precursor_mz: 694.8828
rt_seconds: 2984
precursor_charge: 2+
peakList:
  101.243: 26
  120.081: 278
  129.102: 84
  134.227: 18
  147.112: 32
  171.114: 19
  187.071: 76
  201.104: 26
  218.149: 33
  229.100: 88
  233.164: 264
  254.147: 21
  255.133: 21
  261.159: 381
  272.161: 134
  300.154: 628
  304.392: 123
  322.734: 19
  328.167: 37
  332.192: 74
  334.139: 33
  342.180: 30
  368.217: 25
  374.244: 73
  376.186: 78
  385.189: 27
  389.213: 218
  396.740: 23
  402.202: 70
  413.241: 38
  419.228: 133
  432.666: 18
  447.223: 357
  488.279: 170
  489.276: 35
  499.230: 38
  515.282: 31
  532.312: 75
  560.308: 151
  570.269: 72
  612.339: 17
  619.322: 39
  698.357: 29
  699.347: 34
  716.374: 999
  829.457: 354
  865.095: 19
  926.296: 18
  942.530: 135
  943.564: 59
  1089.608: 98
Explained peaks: -
Likeliest peptide: no peptide assigned
Measured neutral mass: 1387.751 Da

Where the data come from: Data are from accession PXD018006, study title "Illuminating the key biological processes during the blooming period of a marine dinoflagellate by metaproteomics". The sample was sourced from Prorocentrum donghaiense. Conditions of this sample: material: cells (field phytoplankton); setting: coastal sea, dinoflagellate bloom area; extract: tryptic peptides, high-pH reversed-phase fraction. Protease for the digest: trypsin. Peptides were fragmented with HCD and the spectra were recorded on Q Exactive HF.